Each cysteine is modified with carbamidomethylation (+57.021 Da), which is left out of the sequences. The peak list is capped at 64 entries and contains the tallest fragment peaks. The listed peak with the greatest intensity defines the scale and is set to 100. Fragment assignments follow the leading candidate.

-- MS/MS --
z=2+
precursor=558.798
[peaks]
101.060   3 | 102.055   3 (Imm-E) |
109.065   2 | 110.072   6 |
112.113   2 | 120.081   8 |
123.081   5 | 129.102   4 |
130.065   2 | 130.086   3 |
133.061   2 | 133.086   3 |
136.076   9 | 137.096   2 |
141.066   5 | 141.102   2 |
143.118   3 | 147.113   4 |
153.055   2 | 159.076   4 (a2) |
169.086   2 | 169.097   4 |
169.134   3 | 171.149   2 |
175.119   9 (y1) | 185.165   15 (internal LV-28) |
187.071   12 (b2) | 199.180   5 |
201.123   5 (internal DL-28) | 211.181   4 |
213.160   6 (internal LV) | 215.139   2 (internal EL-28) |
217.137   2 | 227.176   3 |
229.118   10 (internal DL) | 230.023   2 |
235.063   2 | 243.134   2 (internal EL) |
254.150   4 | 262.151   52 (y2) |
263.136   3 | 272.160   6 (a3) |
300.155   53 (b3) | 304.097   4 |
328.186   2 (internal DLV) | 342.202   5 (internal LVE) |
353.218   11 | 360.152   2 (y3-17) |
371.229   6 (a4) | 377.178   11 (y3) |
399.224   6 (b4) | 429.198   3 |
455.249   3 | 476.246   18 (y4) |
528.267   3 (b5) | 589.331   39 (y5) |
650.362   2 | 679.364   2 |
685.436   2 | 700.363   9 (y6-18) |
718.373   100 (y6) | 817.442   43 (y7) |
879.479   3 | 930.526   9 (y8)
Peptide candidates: {"ADLVELVDSR": 0.99}
Modified residues: none; Explained intensity: 76%; Backbone bonds with an ion: 8 of 9; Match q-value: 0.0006; Precursor neutral mass: 1115.581 Da; Termini: one end was not made by the enzyme

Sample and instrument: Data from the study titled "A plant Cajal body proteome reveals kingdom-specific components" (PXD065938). Sample origin: Nicotiana benthamiana. Sample conditions: material: leaf; extract: streptavidin-enriched biotinylated proteins; treatment: biotin labelling; method: Q Exactive HF, top7; pooled peak list. Peptides were produced with trypsin as the protease. Processing: isotope clusters collapsed and converted to charge 1; other peaks left as measured.